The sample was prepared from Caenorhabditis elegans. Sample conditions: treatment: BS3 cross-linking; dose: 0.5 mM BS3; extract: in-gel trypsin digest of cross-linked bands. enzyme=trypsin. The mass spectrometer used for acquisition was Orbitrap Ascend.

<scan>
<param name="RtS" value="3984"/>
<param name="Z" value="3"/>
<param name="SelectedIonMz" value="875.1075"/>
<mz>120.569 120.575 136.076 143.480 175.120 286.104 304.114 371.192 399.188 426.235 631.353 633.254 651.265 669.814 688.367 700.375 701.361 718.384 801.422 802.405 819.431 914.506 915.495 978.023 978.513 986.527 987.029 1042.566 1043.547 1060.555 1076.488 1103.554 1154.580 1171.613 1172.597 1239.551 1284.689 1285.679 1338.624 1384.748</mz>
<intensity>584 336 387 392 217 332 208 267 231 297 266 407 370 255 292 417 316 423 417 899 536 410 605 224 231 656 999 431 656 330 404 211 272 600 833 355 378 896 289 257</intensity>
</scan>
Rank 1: unidentified